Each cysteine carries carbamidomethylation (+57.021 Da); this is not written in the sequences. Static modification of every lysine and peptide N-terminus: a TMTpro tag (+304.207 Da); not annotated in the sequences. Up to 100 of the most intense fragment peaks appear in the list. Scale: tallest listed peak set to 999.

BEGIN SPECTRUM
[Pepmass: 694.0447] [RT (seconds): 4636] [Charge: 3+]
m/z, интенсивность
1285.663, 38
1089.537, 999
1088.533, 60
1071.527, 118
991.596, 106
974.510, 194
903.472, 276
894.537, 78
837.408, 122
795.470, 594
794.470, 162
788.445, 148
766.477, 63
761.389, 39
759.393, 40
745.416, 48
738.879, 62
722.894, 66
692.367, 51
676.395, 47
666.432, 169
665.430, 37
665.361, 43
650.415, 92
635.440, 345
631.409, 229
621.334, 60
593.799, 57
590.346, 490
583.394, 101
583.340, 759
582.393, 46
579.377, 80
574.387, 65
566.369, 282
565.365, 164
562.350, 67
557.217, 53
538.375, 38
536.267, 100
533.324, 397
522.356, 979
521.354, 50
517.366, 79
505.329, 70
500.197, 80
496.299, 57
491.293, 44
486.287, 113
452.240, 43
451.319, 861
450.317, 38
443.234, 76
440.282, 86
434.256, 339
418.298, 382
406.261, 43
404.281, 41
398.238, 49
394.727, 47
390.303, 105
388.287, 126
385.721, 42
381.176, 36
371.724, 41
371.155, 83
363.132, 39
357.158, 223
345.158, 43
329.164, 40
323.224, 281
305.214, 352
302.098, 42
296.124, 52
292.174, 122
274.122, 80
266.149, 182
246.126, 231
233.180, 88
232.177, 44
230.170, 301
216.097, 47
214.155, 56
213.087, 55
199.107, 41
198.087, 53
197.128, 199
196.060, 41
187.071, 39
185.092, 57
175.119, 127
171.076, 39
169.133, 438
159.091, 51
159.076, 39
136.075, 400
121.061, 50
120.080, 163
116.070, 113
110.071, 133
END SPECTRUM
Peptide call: EVGPTN[Deamidated]ADPVCLAK (prob. 0.99)
Modifications: deamidation on N6 | Formula: C78[13C]14H152N18[15N]4O29S | Mass error: -2.1 ppm | Protein match: Ceruloplasmin (CP, P00450) | Species: Homo sapiens | Residues the ladder does not order: P4-T5
Ion assignments:
| m/z | ion |
|---|---|
| 1089.537 | b8+ |
| 522.356 | y2+ |
| 451.319 | y1+ |
| 795.470 | y4+ |
| 590.346 | b3+ |
| 169.133 | int(PV-CO) |
| 533.324 | b2+ |
| 305.214 | cleaved tag |
| 635.440 | y3+ |
| 434.256 | b1+ |
| 903.472 | b6+ |
| 246.126 | int(CL-CO) |
| 357.158 | int(PVC) |
| 197.128 | int(PV) |
| 974.510 | b7+ |
| 788.445 | b5+ |
| 1071.527 | b8-H2O+ |
| 991.596 | y6+ |
| 371.155 | int(GPTN[Deamidated]) |
| 274.122 | int(CL) |
| 500.197 | int(PTN[Deamidated]AD) |
| 894.537 | y5+ |
| 505.329 | a2+ |
| 562.350 | a3+ |
| 496.299 | y6++ |
| 185.092 | int(DP-CO) |
| 213.087 | int(DP) |
| 398.238 | y4++ |
| 345.158 | int(CLA) |
| 406.261 | a1+ |
| 302.098 | int(N[Deamidated]AD) |
| 199.107 | int(PT) |
| 187.071 | int(N[Deamidated]A) |
| 159.076 | int(N[Deamidated]A-CO) |
| 1285.663 | b10+ |

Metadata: Sample organism: Homo sapiens. The digestion used trypsin. Instrument used: Orbitrap Exploris 480. Fragmentation used: HCD.